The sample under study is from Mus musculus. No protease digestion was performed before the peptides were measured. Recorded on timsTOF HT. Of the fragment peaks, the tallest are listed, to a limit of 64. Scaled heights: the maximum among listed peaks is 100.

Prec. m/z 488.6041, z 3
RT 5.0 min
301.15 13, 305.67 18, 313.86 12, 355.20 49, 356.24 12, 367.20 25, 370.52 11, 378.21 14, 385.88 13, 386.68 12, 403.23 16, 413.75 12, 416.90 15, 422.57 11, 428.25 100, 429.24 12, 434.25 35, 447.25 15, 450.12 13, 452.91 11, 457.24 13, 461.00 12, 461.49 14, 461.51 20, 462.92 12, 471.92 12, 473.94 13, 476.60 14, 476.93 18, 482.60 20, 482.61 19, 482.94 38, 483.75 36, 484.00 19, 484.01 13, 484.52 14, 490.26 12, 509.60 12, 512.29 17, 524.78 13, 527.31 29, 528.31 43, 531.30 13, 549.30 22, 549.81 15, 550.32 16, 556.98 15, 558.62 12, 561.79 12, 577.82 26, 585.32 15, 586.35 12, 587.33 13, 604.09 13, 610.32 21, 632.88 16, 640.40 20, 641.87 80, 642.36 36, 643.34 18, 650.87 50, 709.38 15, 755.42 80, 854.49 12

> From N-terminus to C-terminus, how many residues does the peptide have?
12 residues in total.

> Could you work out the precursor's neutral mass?
The value is 1462.790 Da, the product of (m/z − 1.00728) and 3.

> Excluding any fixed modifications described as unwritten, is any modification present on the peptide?
Negative.

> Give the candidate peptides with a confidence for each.
LNRQKDVKDGKY
How sure: confident
Alternatives: none close

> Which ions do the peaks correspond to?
{"b11^2": 641.87, "b6": 755.42, "y6^2": 355.20, "parent-NH3^3": 482.94, "internal-NRQK": 527.31, "b10^2": 577.82, "y3": 367.20, "b9^2": 549.30, "y5": 610.32, "b5": 640.40, "parent-H2O^3": 482.60, "y5^2": 305.67, "b4": 512.29, "y6": 709.38, "b6^2": 378.21, "a3": 356.24, "b7": 854.49}

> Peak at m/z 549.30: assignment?
It is b9^2 at m/z 549.30: the first 9 residues (LNRQKDVKD), charge 2+.

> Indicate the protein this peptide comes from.
Small ribosomal subunit protein uS13 (Rps18, P62270), residues 84 to 95 (not unique: other genes encoding it, 1).

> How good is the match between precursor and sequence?
Calc. m/z 488.6037, error +0.8 ppm.

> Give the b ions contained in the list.
b4, b5, b6, b7, b9, b10 and b11.